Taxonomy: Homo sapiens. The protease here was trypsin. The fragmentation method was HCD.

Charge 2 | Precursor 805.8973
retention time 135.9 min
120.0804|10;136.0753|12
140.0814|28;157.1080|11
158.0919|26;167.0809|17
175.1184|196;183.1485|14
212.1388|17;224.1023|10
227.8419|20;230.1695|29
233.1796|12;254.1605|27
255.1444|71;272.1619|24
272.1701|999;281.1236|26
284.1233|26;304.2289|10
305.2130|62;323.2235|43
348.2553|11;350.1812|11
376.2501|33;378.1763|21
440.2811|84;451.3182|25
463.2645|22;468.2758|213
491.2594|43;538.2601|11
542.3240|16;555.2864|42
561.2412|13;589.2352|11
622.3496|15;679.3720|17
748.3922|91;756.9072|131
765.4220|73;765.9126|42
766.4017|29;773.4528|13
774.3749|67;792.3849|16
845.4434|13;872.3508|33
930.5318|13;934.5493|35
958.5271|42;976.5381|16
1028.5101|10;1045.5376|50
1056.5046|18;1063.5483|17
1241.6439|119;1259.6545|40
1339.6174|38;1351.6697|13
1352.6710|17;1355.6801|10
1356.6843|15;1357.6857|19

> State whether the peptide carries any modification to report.
Yes, modified as follows: a TMTpro tag on the N-terminus and phosphorylation on S5.

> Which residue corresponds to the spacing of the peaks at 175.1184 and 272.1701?
For a gap of 97.0517, the match is proline (P), with residue mass 97.0528.

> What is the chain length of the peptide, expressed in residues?
Its length is 12 residues.

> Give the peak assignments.
y1+ 175.1184, y2+ 272.1701, y5+ 555.2864, y7+ 765.4220, b1+ 468.2758, b3+ 622.3496, b4+ 679.3720, b7+ 1056.5046, b10+ 1339.6174, y1-H2O+ 157.1080, y1-NH3+ 158.0919, y2-H2O+ 254.1605, y2-NH3+ 255.1444, y5-NH3+ 538.2601, y11-H3PO4+ 1045.5376, b5-H3PO4+ 748.3922, b6-H3PO4+ 845.4434, b7-H3PO4+ 958.5271, b10-H3PO4+ 1241.6439, a1+ 440.2811, a7+ 1028.5101, precursor-H3PO4++ 756.9072, int. PAD 284.1233, int. PGGS(ph)PI 589.2352, imm. Y 136.0753, whole tag 305.2130

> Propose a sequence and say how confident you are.
(tmtpro)-YPGGS(ph)PIPADPR
Confidence in the match: 0.99
Other contenders: none in contention

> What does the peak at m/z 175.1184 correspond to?
Identity of m/z 175.1184: y1+ - the last residue (R), charge 1+.

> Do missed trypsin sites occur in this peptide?
There are none.

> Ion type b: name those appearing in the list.
b1, b3, b4, b7 and b10.

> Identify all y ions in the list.
y1, y2, y5 and y7.